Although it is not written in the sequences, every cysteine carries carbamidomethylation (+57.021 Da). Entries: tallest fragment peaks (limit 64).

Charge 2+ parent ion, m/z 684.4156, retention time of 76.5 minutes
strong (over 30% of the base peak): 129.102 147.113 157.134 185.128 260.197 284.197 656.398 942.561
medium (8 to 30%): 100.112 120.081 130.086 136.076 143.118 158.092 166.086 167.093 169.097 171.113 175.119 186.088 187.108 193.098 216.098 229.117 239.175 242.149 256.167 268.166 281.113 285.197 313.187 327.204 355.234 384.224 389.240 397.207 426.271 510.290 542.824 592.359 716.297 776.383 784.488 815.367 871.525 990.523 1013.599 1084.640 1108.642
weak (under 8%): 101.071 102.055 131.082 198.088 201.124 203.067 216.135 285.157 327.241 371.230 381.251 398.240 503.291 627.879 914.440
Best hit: IAVAAASKPAVEIK (very strong)
Formula: C62H110N16O18
Monoisotopic mass: 1366.8184 Da
Backbone bonds with an ion: 11 of 13
Source protein: Cellular retinoic acid-binding protein 2 (CRABP2, P29373)
Position in protein: 32-45
Species: Homo sapiens
Order not shown by the fragments: P9-V11
Peak annotations: b2 185.128, y1-H2O 129.102, b3 284.197, y1 147.113, y6 656.398, y2 260.197, a2 157.134, y9 942.561, y11 1084.640, y10 1013.599, y8 871.525, internal SKP 313.187, y1-NH3 130.086, internal AV-CO 143.118, internal AVA 242.149, internal AV 171.113, b5 426.271, y12 2+ 592.359, b4 355.234, y11 2+ 542.824, internal PAVE 397.207, b12 1108.642, internal VE 229.117, internal ASKP 384.224, y7 784.488, internal PA 169.097, internal PAV 268.166, internal PAVEI 510.290, y3 389.240, internal SK 216.135, y13 2+ 627.879, y3-H2O 371.230, immonium E 102.055, a4 327.241, internal VE-CO 201.124

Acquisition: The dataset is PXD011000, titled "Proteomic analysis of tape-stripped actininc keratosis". Sample origin: Homo sapiens. Conditions of this sample: material: skin stratum corneum (tape strip); clinical group: actinic keratosis lesion. Peptides were produced with trypsin as the protease. Note that the data were acquired on Q Exactive with HCD fragmentation.